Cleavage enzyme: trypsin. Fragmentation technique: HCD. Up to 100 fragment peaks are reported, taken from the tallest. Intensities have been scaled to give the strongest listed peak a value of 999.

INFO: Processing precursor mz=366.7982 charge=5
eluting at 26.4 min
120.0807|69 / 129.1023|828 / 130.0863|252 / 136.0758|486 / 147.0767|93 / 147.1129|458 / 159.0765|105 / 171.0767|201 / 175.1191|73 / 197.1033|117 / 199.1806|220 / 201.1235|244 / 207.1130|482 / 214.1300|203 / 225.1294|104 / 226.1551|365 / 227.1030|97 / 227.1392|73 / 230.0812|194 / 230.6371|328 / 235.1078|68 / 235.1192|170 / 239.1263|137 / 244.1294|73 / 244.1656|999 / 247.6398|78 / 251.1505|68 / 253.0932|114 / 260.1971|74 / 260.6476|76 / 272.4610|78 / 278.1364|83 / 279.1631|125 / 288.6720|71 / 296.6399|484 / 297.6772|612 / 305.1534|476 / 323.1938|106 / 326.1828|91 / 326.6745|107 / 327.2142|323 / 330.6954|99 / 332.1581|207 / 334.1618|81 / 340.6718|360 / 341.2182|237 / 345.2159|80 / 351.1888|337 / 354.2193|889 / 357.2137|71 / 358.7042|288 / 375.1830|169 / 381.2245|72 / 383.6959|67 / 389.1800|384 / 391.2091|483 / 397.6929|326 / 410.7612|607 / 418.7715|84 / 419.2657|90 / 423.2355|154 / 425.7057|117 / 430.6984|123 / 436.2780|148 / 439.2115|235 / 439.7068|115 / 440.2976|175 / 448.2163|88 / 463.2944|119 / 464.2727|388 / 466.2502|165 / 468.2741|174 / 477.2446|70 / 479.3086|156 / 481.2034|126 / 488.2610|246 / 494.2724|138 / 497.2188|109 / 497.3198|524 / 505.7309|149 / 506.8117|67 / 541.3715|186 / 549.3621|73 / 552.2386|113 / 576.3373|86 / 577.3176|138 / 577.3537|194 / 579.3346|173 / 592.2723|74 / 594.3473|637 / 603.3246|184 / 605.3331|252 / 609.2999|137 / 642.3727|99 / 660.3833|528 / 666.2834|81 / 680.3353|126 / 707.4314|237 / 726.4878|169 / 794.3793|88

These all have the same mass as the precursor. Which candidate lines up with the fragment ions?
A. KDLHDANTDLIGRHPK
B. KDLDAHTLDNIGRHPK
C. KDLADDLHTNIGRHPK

A, that is, KDLHDANTDLIGRHPK.

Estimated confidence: firm
Fragment annotation:
244.17 → y2
354.22 → y6(2+)
129.10 → y1-H2O
594.35 → y5
297.68 → y5(2+)
410.76 → y7(2+)
296.64 → b5-NH3(2+)
305.15 → b5(2+)
147.11 → y1
464.27 → int IGRH
389.18 → b7-NH3(2+)
226.16 → y2-H2O
340.67 → b6(2+)
351.19 → int GRH
397.69 → b7(2+)
327.21 → int IGR
130.09 → y1-NH3
707.43 → y6
439.21 → b8-H2O(2+)
332.16 → b6-NH3(2+)
214.13 → int GR
440.30 → int LIGR
468.27 → y8(2+)
235.12 → int HP
375.18 → b10(3+)
505.73 → b9(2+)
577.32 → y5-NH3
494.27 → b4
609.30 → b5
239.13 → b4-NH3(2+)
680.34 → b6
481.20 → int DLHD
439.71 → b8-NH3(2+)
253.09 → int HD
497.22 → b9-NH3(2+)
227.10 → b2-NH3
794.38 → b7
448.22 → b8(2+)
247.64 → b4(2+)
592.27 → b5-NH3
244.13 → b2
227.14 → y2-NH3
381.22 → y3
357.21 → b3
477.24 → b4-NH3
251.15 → int LH